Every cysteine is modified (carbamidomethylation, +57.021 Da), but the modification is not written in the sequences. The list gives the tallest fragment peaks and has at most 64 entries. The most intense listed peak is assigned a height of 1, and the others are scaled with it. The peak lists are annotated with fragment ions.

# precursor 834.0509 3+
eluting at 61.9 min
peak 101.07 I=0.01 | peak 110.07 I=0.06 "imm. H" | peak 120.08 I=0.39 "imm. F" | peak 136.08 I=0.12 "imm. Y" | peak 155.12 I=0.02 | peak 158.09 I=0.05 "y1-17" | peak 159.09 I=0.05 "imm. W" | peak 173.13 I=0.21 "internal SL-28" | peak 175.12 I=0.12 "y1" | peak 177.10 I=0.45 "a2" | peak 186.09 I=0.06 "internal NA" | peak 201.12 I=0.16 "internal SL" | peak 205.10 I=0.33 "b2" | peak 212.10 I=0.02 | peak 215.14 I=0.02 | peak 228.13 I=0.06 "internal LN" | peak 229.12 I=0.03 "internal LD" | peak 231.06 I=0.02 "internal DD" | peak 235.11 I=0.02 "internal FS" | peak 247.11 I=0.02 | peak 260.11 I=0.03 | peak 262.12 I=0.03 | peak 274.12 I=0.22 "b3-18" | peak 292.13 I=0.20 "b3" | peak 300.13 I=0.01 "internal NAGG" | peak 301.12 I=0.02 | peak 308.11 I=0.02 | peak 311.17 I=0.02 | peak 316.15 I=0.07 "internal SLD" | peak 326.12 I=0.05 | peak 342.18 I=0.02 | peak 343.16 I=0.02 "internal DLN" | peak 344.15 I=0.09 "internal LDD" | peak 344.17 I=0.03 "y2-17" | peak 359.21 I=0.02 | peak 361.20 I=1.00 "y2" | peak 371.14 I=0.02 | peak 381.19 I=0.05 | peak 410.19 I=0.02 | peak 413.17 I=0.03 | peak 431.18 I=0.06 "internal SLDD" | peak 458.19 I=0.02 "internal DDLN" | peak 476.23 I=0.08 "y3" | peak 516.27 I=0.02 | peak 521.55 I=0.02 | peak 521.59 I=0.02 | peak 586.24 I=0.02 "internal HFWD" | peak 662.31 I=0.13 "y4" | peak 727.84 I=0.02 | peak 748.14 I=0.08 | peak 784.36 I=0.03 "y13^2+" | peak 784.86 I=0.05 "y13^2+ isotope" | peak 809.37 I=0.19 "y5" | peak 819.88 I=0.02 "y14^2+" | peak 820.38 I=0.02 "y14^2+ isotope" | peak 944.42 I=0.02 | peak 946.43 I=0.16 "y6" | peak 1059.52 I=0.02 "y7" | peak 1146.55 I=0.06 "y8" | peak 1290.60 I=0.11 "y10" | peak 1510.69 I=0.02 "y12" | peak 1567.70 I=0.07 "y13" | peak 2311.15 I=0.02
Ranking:
  GFSLDDLNAGGYGSSLHFWDWR (near certain)
PTMs: none
Theoretical neutral mass: 2499.1244 Da
Bonds covered: 14 of 21
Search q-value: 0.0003
Stretches of unproven order: G1-F2, L4-N8, G11-Y12, G13-S14

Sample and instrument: The sample analysed here came from Macrostomum lignano. Experimental condition: strain: DV1; material: tail tissue; extract: deglycosylated. The sample was digested using trypsin. Fragmentation by HCD; spectra measured on Q Exactive.